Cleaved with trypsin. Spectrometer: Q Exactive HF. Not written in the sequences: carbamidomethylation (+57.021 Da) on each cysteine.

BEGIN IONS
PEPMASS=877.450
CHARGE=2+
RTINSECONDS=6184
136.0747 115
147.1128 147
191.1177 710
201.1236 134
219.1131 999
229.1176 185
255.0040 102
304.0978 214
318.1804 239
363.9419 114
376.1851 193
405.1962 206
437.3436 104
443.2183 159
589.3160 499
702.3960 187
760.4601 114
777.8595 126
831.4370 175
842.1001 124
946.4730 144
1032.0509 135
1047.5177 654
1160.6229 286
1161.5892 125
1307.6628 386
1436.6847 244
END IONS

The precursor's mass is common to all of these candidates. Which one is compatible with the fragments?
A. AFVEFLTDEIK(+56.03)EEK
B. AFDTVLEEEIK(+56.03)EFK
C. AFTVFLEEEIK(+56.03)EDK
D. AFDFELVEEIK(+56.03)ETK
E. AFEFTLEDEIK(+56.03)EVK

AFVEFLTDEIK(+56.03)EEK, option A.

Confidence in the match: probable
What each peak is: 147.11 y_1; 191.12 a_2; 201.12 int. VE-28; 219.11 b_2; 229.12 int. VE; 318.18 b_3; 376.19 int. FVE; 405.20 y_3; 589.32 y_4; 702.40 y_5; 831.44 y_6; 946.47 y_7; 1047.52 y_8; 1160.62 y_9; 1307.66 y_10